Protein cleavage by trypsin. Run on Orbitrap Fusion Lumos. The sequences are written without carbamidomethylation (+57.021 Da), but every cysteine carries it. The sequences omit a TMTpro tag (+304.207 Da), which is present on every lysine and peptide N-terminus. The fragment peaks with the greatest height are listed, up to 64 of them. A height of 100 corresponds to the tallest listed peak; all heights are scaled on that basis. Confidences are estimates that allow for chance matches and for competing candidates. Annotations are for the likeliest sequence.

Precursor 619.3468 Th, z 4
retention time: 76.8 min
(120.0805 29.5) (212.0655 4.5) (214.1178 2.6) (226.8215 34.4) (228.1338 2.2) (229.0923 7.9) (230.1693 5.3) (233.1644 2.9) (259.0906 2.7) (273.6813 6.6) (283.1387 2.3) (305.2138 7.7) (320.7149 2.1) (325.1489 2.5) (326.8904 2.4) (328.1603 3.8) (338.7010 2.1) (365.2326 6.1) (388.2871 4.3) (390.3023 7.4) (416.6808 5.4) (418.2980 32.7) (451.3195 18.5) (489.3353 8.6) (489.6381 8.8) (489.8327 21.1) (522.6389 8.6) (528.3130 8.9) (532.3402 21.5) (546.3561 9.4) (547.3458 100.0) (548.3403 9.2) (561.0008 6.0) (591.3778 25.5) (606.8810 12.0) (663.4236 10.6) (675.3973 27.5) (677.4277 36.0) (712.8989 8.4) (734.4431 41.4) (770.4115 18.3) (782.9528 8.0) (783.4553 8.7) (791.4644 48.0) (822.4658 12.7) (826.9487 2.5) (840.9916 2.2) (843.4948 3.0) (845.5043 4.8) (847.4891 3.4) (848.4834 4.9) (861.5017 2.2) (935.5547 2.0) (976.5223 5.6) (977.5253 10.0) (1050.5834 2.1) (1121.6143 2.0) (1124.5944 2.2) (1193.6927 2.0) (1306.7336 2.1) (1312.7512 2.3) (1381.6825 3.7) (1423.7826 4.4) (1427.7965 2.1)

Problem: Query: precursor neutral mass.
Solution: First m/z − 1.00728, then × 4: 2473.358 Da.

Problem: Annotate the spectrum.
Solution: 451.3195 [y1 +K]; 712.8989 [y10^2+]; 770.4115 [y11^2+ +D]; 826.9487 [y12^2+ +L]; 418.2980 [b1 +L]; 489.3353 [b2 +A]; 546.3561 [b3 +G]; 675.3973 [b4 +E]; 822.4658 [b5 +F]; 935.5547 [b6 +L]; 1050.5834 [b7 +D]; 1121.6143 [b8 +A]; 1381.6825 [b10-NH3]; 390.3023 [a1]; 120.0805 [imm F]; 305.2138 [tag ion]

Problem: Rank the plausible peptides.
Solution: LAGEFLDAYNNRGNAIK
Confidence: 99%

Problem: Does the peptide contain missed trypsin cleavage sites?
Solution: No cut occurred after R12, so the count is 1.